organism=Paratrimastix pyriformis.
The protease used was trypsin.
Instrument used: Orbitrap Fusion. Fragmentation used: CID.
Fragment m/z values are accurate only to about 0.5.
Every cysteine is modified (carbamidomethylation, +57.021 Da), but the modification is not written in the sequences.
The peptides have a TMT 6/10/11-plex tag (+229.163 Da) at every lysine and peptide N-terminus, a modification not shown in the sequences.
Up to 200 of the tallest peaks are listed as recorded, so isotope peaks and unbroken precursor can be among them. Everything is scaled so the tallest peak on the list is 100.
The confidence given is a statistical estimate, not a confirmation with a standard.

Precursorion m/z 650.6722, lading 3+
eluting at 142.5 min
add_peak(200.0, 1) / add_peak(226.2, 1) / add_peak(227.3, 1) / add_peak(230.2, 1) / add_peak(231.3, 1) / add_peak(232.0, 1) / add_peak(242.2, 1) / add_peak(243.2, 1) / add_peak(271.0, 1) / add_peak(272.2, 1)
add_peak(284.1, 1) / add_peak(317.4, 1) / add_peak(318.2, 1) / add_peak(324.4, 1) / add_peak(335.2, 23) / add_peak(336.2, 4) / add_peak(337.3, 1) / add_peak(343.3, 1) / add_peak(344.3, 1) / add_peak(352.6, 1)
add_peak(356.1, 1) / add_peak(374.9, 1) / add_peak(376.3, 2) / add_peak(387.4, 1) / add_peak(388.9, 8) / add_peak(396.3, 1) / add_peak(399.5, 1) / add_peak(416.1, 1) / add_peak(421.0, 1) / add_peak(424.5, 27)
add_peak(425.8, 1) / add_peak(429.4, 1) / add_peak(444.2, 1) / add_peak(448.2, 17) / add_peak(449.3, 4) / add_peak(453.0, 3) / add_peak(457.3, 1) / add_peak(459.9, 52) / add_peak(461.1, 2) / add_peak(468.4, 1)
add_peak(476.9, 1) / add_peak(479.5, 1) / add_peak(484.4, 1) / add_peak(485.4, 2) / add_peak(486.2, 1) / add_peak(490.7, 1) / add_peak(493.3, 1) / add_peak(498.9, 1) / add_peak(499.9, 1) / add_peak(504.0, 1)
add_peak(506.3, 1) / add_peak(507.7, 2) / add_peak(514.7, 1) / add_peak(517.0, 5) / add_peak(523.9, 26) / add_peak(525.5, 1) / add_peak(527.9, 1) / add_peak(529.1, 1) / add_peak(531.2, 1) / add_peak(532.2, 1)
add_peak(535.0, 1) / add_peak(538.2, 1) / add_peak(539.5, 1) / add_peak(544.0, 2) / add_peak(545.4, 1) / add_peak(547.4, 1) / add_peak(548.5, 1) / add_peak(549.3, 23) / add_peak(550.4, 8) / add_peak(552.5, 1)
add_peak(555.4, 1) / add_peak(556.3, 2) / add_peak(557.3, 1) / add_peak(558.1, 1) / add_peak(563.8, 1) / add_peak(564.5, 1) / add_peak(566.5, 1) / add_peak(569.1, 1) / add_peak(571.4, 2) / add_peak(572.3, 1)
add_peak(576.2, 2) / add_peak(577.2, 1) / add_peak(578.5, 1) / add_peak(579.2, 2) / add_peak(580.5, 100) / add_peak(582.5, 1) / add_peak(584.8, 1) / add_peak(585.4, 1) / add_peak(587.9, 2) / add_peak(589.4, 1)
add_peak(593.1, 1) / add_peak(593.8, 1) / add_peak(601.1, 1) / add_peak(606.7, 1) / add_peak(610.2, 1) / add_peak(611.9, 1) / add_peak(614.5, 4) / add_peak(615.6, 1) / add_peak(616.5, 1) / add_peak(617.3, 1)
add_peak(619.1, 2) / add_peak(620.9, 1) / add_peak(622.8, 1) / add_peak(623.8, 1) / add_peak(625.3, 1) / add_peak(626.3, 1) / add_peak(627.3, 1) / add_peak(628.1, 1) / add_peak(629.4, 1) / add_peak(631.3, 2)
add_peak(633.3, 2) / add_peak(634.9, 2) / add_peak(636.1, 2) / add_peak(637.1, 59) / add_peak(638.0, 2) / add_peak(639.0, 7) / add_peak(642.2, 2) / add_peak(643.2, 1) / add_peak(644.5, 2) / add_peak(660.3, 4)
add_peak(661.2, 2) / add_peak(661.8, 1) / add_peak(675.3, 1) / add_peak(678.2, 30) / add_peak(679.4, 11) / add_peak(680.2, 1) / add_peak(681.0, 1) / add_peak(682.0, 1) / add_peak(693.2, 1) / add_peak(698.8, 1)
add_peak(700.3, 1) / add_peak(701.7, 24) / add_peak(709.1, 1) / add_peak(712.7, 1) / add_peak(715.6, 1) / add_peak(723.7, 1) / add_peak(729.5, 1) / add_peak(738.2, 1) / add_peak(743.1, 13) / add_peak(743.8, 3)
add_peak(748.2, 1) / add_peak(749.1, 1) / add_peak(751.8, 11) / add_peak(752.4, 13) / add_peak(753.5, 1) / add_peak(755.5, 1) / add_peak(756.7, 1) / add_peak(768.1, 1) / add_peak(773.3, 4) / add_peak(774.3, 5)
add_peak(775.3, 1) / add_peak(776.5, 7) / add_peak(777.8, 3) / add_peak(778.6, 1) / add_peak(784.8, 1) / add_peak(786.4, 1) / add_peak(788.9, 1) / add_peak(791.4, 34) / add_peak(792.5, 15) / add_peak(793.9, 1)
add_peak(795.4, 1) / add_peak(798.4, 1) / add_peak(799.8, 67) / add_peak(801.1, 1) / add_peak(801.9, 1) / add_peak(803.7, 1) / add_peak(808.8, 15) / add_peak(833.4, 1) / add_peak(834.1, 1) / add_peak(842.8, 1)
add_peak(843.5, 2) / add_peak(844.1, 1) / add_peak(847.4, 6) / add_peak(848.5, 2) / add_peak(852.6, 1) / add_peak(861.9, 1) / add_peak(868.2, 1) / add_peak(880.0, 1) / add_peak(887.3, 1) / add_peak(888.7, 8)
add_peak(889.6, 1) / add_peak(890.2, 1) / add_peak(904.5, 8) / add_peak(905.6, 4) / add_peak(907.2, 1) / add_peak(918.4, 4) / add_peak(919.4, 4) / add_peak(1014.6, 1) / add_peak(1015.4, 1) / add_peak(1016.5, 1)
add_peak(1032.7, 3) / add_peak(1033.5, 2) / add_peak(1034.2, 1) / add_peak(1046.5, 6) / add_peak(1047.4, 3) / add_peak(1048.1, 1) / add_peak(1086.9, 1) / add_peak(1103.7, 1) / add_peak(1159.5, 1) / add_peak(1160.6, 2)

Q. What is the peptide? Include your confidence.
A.
1. SVCAEAAQLIETLCR, 99%

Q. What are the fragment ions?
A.
y2	335.2
b6²⁺	424.5
y3	448.2
y3 M+1	449.3
y7²⁺	453.0
b7²⁺	459.9
y8²⁺	517.0
b8²⁺	523.9
y4	549.3
y4 M+1	550.4
b3	576.2
b3 M+1	577.2
b9²⁺	580.5
y10²⁺	587.9
b10²⁺	637.1
y5-H2O	660.3
y5-H2O M+1	661.2
y5	678.2
y5 M+1	679.4
b11²⁺	701.7
b12-H2O²⁺	743.1
b12²⁺	751.8
y6-H2O	773.3
y6-NH3	774.3
y6-NH3 M+1	775.3
b5	776.5
y6	791.4
y6 M+1	792.5
b13-H2O²⁺	799.8
b6	847.4
b6 M+1	848.5
b14²⁺	888.7
y7	904.5
y7 M+1	905.6
b7	918.4
y8	1032.7
y8 M+1	1033.5
b8	1046.5
b8 M+1	1047.4